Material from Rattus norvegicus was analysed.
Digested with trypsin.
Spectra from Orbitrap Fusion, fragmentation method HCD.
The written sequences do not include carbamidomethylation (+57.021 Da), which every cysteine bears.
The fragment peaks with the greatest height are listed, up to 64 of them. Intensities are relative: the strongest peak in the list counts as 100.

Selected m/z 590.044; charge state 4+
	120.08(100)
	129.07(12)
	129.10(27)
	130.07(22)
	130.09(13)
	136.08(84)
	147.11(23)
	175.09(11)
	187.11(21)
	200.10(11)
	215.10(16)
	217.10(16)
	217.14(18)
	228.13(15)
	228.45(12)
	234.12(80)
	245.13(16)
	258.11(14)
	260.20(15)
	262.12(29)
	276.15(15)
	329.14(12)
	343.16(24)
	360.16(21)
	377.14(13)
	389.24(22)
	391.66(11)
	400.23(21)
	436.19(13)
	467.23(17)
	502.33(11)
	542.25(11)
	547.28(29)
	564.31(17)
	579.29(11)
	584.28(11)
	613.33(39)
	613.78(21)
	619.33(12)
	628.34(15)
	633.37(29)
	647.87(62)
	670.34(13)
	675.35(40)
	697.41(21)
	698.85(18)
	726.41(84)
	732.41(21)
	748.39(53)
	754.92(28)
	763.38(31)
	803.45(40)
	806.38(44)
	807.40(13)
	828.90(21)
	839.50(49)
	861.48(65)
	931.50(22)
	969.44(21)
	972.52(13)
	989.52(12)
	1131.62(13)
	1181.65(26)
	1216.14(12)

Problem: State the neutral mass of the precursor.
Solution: From (m/z − 1.00728) × 4 we get 2356.147 Da.

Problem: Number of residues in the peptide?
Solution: The peptide has 20 residues.

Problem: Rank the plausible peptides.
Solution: KAEAFQMYQEAAQLDMLLEK, firm

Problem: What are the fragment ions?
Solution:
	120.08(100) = immonium F
	129.07(12) = n/a
	129.10(27) = y1-H2O
	130.07(22) = y2-NH3^2
	130.09(13) = y1-NH3
	136.08(84) = immonium Y
	147.11(23) = y1
	175.09(11) = n/a
	187.11(21) = n/a
	200.10(11) = n/a
	215.10(16) = n/a
	217.10(16) = n/a
	217.14(18) = n/a
	228.13(15) = n/a
	228.45(12) = n/a
	234.12(80) = n/a
	245.13(16) = n/a
	258.11(14) = n/a
	260.20(15) = n/a
	262.12(29) = n/a
	276.15(15) = y2
	329.14(12) = n/a
	343.16(24) = n/a
	360.16(21) = int(LDM)
	377.14(13) = n/a
	389.24(22) = y3
	391.66(11) = n/a
	400.23(21) = b4
	436.19(13) = n/a
	467.23(17) = n/a
	502.33(11) = y4
	542.25(11) = n/a
	547.28(29) = b5
	564.31(17) = n/a
	579.29(11) = n/a
	584.28(11) = n/a
	613.33(39) = n/a
	613.78(21) = b10^2
	619.33(12) = n/a
	628.34(15) = n/a
	633.37(29) = y5
	647.87(62) = n/a
	670.34(13) = n/a
	675.35(40) = b6
	697.41(21) = n/a
	698.85(18) = n/a
	726.41(84) = n/a
	732.41(21) = n/a
	748.39(53) = y6
	754.92(28) = n/a
	763.38(31) = n/a
	803.45(40) = n/a
	806.38(44) = b7
	807.40(13) = n/a
	828.90(21) = n/a
	839.50(49) = n/a
	861.48(65) = y7
	931.50(22) = n/a
	969.44(21) = b8
	972.52(13) = y8-NH3
	989.52(12) = y8
	1131.62(13) = y10
	1181.65(26) = n/a
	1216.14(12) = n/a

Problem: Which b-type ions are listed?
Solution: b4, b5, b6, b7, b8 and b10.